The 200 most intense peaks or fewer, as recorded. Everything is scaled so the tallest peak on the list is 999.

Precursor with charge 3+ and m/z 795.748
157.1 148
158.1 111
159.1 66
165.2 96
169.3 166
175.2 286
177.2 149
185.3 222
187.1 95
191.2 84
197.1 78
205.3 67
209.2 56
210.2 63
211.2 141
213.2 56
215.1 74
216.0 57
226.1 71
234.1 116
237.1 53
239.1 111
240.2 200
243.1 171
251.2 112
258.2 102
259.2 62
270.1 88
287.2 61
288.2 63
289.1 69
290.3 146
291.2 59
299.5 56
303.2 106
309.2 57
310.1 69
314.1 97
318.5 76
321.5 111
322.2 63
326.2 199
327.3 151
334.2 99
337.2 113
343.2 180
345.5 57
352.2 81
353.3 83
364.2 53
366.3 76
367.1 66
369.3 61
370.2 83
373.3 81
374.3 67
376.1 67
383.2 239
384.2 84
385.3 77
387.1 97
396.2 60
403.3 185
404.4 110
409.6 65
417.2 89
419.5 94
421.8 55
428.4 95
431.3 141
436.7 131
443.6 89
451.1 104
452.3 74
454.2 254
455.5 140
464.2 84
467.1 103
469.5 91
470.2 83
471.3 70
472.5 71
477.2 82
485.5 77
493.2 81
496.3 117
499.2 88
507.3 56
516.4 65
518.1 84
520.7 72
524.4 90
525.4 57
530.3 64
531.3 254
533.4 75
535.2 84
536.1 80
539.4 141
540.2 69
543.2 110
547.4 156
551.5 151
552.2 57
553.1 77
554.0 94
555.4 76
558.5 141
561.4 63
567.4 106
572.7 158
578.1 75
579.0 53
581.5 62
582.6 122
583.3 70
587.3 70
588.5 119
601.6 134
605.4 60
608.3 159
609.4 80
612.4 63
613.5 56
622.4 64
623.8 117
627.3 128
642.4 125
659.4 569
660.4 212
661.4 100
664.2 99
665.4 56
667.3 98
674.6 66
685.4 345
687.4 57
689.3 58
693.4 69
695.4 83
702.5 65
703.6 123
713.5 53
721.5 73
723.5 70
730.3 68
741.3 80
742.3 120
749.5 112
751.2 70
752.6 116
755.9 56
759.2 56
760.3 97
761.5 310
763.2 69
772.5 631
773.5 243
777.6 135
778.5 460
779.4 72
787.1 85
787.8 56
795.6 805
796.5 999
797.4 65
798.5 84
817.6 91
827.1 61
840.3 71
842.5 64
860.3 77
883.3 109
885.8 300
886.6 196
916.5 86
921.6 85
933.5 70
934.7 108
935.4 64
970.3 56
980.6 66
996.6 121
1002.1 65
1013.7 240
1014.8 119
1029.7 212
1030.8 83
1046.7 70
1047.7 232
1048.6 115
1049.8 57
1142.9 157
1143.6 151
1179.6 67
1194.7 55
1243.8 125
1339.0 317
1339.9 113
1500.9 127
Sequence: ALEGTEFADLPVEQLIQQLDR
Confidence: very high
PTMs: none
Elemental formula: C105H169N27O36
Explained intensity: 19%
Protein match: Superoxide dismutase [Mn] (sodA, Q9RUV2)
Location: 42-62
Species: Deinococcus radiodurans
Measured neutral mass: 2384.222 Da
Stretches of unproven order: A1-L2, E3-L10, P11-V12
Annotated peaks: 175.2 -> y1 +R, 290.3 -> y2 +D, 403.3 -> y3 +L, 531.3 -> y4 +Q, 659.4 -> y5 +Q, 772.5 -> y6 +I, 1013.7 -> y8 +QL, 1339.0 -> y11 +PVE, 185.3 -> b2 +AL, 1047.7 -> b10, 524.4 -> b10^2, 1243.8 -> b12 +PV, 622.4 -> b12^2, 1500.9 -> b14 +EQ, 751.2 -> b14^2, 353.3 -> b4-H2O, 583.3 -> b6-H2O, 916.5 -> b9-H2O, 660.4 -> y5 isotope, 773.5 -> y6 isotope, 1014.8 -> y8 isotope, 1048.6 -> b10 isotope, 1339.9 -> y11 isotope

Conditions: The digestion used trypsin. The method of fragmentation was HCD. The fragment scans are low resolution (about ±0.5 m/z).